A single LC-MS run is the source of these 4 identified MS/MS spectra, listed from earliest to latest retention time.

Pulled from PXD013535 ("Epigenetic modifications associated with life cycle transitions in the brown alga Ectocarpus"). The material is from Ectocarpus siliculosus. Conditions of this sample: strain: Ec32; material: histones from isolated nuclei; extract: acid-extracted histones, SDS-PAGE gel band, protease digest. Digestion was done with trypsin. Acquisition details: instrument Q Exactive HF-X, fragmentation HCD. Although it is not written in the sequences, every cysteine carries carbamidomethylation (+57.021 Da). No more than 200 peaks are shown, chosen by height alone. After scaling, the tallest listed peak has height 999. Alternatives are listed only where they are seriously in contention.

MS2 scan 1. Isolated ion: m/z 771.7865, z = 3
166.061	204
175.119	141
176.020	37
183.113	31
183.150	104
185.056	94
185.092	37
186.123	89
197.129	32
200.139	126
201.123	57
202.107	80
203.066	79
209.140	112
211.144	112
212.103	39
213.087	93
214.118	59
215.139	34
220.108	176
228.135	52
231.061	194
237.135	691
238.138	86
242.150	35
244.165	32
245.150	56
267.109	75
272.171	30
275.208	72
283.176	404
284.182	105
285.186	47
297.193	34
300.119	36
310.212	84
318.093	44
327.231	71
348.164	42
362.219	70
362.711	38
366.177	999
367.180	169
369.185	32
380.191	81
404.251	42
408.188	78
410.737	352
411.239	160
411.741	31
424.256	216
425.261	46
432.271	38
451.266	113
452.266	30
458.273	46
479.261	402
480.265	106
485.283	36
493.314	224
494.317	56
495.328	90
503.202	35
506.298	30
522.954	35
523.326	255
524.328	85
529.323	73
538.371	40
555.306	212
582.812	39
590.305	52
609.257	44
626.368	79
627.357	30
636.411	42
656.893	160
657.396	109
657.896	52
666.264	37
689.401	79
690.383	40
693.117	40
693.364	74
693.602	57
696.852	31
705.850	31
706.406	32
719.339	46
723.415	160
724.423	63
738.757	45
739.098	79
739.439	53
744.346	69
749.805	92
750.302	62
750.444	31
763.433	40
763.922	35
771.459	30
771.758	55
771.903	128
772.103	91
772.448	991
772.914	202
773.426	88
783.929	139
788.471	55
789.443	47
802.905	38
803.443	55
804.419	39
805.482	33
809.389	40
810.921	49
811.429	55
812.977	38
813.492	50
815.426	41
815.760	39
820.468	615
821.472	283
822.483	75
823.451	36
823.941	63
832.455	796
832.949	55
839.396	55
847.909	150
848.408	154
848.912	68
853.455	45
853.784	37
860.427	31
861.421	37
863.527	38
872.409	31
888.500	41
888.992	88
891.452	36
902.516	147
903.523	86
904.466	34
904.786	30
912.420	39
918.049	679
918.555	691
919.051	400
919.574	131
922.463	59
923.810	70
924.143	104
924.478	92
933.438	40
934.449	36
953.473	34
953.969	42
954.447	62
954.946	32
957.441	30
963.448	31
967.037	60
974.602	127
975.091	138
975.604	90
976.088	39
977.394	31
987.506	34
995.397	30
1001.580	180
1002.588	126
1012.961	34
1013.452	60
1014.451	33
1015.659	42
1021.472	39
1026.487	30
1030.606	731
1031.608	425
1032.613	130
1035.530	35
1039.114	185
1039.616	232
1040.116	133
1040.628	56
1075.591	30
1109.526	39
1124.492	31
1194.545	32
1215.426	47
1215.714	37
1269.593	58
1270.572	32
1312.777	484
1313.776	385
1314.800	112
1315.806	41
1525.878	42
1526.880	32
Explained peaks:
| m/z | ion |
|---|---|
| 175.119 | y1 +R |
| 458.273 | y4 +PVS |
| 626.368 | y6 +PA |
| 723.415 | y7 +P |
| 820.468 | y8 +P |
| 410.737 | y8++ |
| 1030.606 | y10 +PL |
| 1215.714 | y12 +GK |
| 1312.777 | y13 +P |
| 656.893 | y13++ |
| 1525.878 | y15 +NV |
| 812.977 | y16++ +V |
| 918.049 | y18++ +PI |
| 974.602 | y19++ +I |
| 1039.114 | y20++ +E |
| 237.135 | b2 +VH |
| 366.177 | b3 +E |
| 479.261 | b4 +I |
| 689.401 | b6 +PI |
| 788.471 | b7 +V |
| 902.516 | b8 +N |
| 1001.580 | b9 +V |
| 803.443 | y8-NH3 |
| 348.164 | b3-H2O |
| 209.140 | a2 |
| 451.266 | a4 |
| 183.150 | int(IP-CO) |
| 186.123 | int(GK) |
| 197.129 | int(VP) |
| 211.144 | int(IP) |
| 214.118 | int(VN) |
| 267.109 | int(HE) |
| 283.176 | int(PGK) |
| 310.212 | int(PIV) |
| 380.191 | int(HEI) |
| 424.256 | int(PIVN) |
| 493.314 | int(PGKPL) |
| 523.326 | int(PIVNV) |
| 238.138 | b2 13C |
| 284.182 | int(PGK) 13C |
| 285.186 | int(PGK) 13C2 |
| 367.180 | b3 13C |
| 411.239 | y8++ 13C |
| 411.741 | y8++ 13C2 |
| 425.261 | int(PIVN) 13C |
| 452.266 | a4 13C |
| 480.265 | b4 13C |
| 494.317 | int(PGKPL) 13C |
| 524.328 | int(PIVNV) 13C |
| 657.396 | y13++ 13C |
| 657.896 | y13++ 13C2 |
| 724.423 | y7 13C |
| 821.472 | y8 13C |
| 822.483 | y8 13C2 |
| 903.523 | b8 13C |
| 918.555 | y18++ 13C |
| 919.051 | y18++ 13C2 |
| 1002.588 | b9 13C |
| 1031.608 | y10 13C |
| 1032.613 | y10 13C2 |
| 1039.616 | y20++ 13C |
| 1040.116 | y20++ 13C2 |
| 1313.776 | y13 13C |
| 1526.880 | y15 13C |
Hits:
  VHEIPIVNVPGKPLPPPAPVSR, probability 0.99

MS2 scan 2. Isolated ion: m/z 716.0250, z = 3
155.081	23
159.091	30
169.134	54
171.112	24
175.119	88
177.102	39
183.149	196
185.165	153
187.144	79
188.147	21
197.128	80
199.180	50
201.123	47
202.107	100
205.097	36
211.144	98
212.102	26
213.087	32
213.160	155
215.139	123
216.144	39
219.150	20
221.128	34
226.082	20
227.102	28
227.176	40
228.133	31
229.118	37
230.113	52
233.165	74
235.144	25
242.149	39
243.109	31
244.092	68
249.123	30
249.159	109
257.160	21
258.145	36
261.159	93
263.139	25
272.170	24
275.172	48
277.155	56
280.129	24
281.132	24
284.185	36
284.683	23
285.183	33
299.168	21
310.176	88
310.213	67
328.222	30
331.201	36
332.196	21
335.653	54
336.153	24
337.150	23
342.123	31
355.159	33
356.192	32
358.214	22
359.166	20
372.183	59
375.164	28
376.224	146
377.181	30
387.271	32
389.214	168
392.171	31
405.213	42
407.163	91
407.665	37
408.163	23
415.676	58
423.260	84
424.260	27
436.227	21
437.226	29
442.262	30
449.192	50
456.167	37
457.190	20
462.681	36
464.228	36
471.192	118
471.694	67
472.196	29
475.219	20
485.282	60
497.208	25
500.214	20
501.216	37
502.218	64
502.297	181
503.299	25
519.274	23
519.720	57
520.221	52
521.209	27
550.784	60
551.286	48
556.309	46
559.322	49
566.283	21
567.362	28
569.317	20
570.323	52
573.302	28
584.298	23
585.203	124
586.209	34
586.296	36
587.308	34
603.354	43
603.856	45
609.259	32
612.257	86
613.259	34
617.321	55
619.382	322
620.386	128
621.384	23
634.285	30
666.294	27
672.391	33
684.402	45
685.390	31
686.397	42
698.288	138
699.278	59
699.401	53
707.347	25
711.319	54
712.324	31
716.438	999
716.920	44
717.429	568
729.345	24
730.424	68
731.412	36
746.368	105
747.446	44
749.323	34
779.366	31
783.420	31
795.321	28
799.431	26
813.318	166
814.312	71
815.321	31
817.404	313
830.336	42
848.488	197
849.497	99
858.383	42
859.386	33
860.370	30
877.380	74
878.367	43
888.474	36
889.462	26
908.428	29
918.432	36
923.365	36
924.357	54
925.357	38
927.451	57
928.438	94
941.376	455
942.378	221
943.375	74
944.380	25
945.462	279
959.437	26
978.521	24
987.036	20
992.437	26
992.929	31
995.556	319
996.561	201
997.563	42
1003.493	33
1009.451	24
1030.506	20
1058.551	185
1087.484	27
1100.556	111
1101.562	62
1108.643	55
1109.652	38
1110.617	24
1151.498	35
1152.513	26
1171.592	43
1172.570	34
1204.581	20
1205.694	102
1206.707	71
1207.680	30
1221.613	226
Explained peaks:
| m/z | ion |
|---|---|
| 310.176 | y2 +YK |
| 423.260 | y3 +L |
| 619.382 | y5 +PV |
| 747.446 | y6 +Q |
| 848.488 | y7 +T |
| 995.556 | y8 +F |
| 1108.643 | y9 +L |
| 1205.694 | y10 +P |
| 603.354 | y10++ |
| 342.123 | b3 +M[+15.9949]GH |
| 456.167 | b4 +N |
| 585.203 | b5 +E |
| 698.288 | b6 +I |
| 813.318 | b7 +D |
| 407.163 | b7++ |
| 941.376 | b8 +Q |
| 471.192 | b8++ |
| 519.720 | b9++ +P |
| 978.521 | y8-NH3 |
| 521.209 | b5-CH4SO |
| 749.323 | b7-CH4SO |
| 877.380 | b8-CH4SO |
| 923.365 | b8-H2O |
| 924.357 | b8-NH3 |
| 462.681 | b8-NH3++ |
| 310.213 | int(PVL) |
| 358.214 | int(PLF) |
| 376.224 | int(VLY) |
| 377.181 | int(FTQ) |
| 407.665 | b7++ 13C |
| 408.163 | b7++ 13C2 |
| 424.260 | y3 13C |
| 471.694 | b8++ 13C |
| 472.196 | b8++ 13C2 |
| 520.221 | b9++ 13C |
| 586.209 | b5 13C |
| 603.856 | y10++ 13C |
| 620.386 | y5 13C |
| 621.384 | y5 13C2 |
| 849.497 | y7 13C |
| 925.357 | b8-NH3 13C |
| 942.378 | b8 13C |
| 943.375 | b8 13C2 |
| 944.380 | b8 13C3 |
| 996.561 | y8 13C |
| 997.563 | y8 13C2 |
| 1109.652 | y9 13C |
| 1206.707 | y10 13C |
Hits:
  M[+15.9949]GHNEIDQPLFTQPVLYK, probability 0.99

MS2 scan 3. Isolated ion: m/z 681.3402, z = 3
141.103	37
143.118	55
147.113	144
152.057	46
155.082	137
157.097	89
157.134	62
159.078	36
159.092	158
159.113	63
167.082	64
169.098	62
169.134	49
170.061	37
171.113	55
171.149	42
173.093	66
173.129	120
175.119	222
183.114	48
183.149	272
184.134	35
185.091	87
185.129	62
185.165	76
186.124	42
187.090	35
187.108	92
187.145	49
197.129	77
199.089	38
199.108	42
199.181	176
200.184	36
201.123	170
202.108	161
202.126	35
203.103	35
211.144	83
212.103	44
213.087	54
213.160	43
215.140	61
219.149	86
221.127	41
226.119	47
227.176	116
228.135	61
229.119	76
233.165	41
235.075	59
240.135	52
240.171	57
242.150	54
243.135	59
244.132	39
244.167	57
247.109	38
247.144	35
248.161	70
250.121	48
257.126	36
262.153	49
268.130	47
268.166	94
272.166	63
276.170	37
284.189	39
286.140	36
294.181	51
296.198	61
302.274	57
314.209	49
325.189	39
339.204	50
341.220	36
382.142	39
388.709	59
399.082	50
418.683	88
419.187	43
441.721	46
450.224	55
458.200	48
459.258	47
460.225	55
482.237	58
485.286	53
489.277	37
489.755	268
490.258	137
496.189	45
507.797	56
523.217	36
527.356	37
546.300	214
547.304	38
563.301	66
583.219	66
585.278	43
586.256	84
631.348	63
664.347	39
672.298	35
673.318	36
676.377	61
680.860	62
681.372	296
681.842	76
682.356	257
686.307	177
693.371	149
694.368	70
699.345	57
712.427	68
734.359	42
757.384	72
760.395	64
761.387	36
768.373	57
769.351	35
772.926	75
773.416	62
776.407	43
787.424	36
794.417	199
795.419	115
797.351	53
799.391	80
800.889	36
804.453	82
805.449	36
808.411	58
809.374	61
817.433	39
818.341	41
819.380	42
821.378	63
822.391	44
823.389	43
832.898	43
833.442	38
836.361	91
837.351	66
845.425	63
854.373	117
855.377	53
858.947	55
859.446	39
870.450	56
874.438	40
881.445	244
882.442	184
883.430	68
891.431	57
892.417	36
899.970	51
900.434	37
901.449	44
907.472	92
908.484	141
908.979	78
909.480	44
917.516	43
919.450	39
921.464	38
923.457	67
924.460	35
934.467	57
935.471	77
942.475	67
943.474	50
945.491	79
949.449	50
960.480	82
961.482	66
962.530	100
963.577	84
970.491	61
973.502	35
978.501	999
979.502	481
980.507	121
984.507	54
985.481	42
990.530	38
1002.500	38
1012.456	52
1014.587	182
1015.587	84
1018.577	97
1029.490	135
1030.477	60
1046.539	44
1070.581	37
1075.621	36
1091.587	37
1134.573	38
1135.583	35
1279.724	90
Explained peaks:
| m/z | ion |
|---|---|
| 175.119 | y1 +R |
| 262.153 | y2 +S |
| 489.277 | y4 +NL |
| 546.300 | y5 +G |
| 693.371 | y6 +F |
| 794.417 | y7 +T |
| 881.445 | y8 +S |
| 978.501 | y9 +P |
| 489.755 | y9++ |
| 1091.587 | y10 +I |
| 235.075 | b2 +M[+15.9949]S |
| 382.142 | b3 +F |
| 496.189 | b4 +N |
| 583.219 | b5 +S |
| 797.351 | b7 +LT |
| 854.373 | b8 +G |
| 776.407 | y7-H2O |
| 388.709 | y7-H2O++ |
| 836.361 | b8-H2O |
| 837.351 | b8-NH3 |
| 769.351 | a7 |
| 268.130 | int(PST-H2O) |
| 268.166 | int(GPI) |
| 286.140 | int(PST) |
| 490.258 | y9++ 13C |
| 547.304 | y5 13C |
| 694.368 | y6 13C |
| 795.419 | y7 13C |
| 855.377 | b8 13C |
| 882.442 | y8 13C |
| 979.502 | y9 13C |
| 980.507 | y9 13C2 |
Hits:
  M[+15.9949]SFNSLTGPIPSTFGNLSR, probability 0.99

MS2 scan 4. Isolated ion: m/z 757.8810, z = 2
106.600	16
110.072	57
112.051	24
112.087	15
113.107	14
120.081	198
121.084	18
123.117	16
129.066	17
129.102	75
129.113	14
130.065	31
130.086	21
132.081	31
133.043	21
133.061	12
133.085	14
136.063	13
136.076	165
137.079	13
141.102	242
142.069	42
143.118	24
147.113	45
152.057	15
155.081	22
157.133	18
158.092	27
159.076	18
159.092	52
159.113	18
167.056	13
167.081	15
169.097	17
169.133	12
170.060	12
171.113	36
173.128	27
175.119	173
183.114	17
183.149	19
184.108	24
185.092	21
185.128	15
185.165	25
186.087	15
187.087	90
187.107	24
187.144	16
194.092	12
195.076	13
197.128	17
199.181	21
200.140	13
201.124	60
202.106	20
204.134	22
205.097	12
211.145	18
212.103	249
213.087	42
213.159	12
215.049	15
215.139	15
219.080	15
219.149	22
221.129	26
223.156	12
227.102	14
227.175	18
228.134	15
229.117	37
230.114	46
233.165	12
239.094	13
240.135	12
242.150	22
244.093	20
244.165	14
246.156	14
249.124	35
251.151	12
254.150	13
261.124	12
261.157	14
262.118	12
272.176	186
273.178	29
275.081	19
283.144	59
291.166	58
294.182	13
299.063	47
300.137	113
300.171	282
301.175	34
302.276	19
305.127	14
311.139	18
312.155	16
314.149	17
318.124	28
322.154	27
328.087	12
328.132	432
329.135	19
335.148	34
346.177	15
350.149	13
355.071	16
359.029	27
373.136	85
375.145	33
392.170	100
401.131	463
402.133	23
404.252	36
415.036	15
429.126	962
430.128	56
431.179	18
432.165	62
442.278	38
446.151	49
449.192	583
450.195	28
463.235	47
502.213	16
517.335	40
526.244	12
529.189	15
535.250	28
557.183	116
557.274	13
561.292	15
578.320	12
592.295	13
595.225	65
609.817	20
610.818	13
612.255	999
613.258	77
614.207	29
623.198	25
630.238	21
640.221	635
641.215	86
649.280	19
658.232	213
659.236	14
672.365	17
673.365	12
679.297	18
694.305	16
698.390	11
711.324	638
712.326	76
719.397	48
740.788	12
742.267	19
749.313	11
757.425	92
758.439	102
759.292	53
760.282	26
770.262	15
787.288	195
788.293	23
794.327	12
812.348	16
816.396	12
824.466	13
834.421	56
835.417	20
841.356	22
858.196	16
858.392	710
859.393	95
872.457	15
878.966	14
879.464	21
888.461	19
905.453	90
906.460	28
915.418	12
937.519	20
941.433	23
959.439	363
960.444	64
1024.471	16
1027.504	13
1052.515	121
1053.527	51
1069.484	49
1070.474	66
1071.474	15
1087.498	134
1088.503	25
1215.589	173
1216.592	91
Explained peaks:
| m/z | ion |
|---|---|
| 147.113 | y1 +K |
| 204.134 | y2 +G |
| 291.166 | y3 +S |
| 404.252 | y4 +L |
| 517.335 | y5 +L |
| 719.397 | y7 +SD |
| 834.421 | y8 +D |
| 905.453 | y9 +A |
| 1052.515 | y10 +F |
| 1215.589 | y11 +Y |
| 300.171 | b2 +LW |
| 463.235 | b3 +Y |
| 129.102 | y1-H2O |
| 130.086 | y1-NH3 |
| 187.107 | y2-NH3 |
| 592.295 | b4-H2O |
| 272.176 | a2 |
| 120.081 | imm(F) |
| 136.076 | imm(Y) |
| 159.092 | imm(W) |
| 121.084 | imm(F) 13C |
| 137.079 | imm(Y) 13C |
| 273.178 | a2 13C |
| 301.175 | b2 13C |
| 906.460 | y9 13C |
| 1053.527 | y10 13C |
| 1216.592 | y11 13C |
Hits:
  LWYFADSDLLSGK, probability 0.90